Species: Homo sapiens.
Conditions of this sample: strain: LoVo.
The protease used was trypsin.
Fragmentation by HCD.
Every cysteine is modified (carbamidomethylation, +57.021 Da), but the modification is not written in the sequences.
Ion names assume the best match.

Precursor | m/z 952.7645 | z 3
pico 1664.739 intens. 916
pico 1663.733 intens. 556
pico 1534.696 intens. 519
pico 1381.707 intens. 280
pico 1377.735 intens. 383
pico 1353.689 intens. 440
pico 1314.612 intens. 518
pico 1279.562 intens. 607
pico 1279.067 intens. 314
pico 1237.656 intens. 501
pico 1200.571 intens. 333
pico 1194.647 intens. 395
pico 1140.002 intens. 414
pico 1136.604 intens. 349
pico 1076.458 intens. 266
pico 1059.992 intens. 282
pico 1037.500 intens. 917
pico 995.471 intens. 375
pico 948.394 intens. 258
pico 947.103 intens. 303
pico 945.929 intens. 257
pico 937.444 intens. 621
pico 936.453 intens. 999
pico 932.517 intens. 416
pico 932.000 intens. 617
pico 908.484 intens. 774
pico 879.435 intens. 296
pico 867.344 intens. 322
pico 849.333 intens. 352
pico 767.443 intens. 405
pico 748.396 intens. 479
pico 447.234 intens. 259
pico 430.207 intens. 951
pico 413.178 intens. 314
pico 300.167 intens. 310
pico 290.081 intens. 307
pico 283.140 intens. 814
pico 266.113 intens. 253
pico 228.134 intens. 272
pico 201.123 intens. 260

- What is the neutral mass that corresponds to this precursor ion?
  2855.272 Da, which is the difference m/z − 1.00728 multiplied by 3.

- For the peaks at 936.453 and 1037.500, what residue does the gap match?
  The gap comes to 101.047. The residue that fits is threonine (T), residue mass 101.048.

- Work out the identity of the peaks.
  748.396 y7, 879.435 y8, 936.453 y9, 1037.500 y10, 1200.571 y11, 1314.612 y12, 1534.696 y14, 1663.733 y15, 945.929 y17^2+, 995.471 y18^2+, 1059.992 y19^2+, 1140.002 y20^2+, 1279.067 y22^2+, 300.167 b2, 447.234 b3, 867.344 b6, 283.140 b2-NH3, 430.207 b3-NH3, 849.333 b6-H2O, 948.394 b7-H2O, 1076.458 b8-H2O, 947.103 precursor-NH3^3+, 228.134 internal VQ, 290.081 internal CE, 1279.562 y22^2+ isotope, 1664.739 y15 isotope

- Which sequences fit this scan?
  (carb)-QKFMCEVQVEGYNYTGMGNSTNKK
Confidence: 98%

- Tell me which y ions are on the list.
  y7, y8, y9, y10, y11, y12, y14, y15, y17, y18, y19, y20 and y22.

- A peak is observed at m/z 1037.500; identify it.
  m/z 1037.500 corresponds to y10, i.e. the last 10 residues (TGMGNSTNKK), charge 1+.